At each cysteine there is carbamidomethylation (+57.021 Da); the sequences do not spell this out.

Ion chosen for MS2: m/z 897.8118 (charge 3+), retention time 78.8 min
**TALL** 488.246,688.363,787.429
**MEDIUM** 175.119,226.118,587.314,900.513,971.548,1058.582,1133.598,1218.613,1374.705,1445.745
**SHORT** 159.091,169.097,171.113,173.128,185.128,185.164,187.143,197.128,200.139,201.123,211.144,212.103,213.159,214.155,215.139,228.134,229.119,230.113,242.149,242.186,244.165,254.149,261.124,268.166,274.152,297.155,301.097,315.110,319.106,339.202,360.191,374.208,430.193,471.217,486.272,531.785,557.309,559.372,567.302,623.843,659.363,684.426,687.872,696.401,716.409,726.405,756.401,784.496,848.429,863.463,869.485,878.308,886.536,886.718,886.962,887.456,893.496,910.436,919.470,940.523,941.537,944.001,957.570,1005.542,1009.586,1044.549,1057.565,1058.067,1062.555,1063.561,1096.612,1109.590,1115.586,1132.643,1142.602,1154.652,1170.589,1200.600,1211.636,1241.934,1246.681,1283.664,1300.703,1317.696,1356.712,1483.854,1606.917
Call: LTYPQIFAAGALAGVCSALVTVPTDR (99%)
Chemical formula: C121H195N31O36S
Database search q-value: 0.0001
Neutral mass: 2690.414 Da
Residues the ladder does not order: L1-T2, Y3-F7, G14-V15, P23-D25
Identified fragments:
175.119 → y1
488.246 → y4
587.314 → y5
688.363 → y6
787.429 → y7
900.513 → y8
971.548 → y9
1058.582 → y10
1218.613 → y11
1374.705 → y13
1445.745 → y14
215.139 → b2
863.463 → b7
1005.542 → b9
1062.555 → b10
1133.598 → b11
1246.681 → b12
471.217 → y4-NH3
1200.600 → y11-H2O
197.128 → b2-H2O
360.191 → b3-H2O
1044.549 → b10-H2O
1115.586 → b11-H2O
1300.703 → b13-NH3
187.143 → a2
173.128 → int(VT-CO)
185.128 → int(AL)
185.164 → int(LV-CO)
201.123 → int(VT)
213.159 → int(LV)
214.155 → int(QI-CO)
226.118 → int(PQ)
228.134 → int(AGV)
242.149 → int(QI)
261.124 → int(YP)
301.097 → int(CSA-H2O)
319.106 → int(CSA)
339.202 → int(PQI)
486.272 → int(PQIF)
557.309 → int(PQIFA)
1063.561 → b10+i

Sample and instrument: Species sampled: Drosophila melanogaster. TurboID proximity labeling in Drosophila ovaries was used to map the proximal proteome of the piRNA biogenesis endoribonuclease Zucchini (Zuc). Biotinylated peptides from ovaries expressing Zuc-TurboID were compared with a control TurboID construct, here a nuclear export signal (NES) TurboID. Sample details: material: ovary; genotype: transgenic Zucchini-TurboID; treatment: bait: Zucchini-TurboID; extract: streptavidin-enriched biotinylated peptides. The enzyme used for digestion was trypsin. For these measurements the instrument was Orbitrap Eclipse and fragmentation was done by HCD.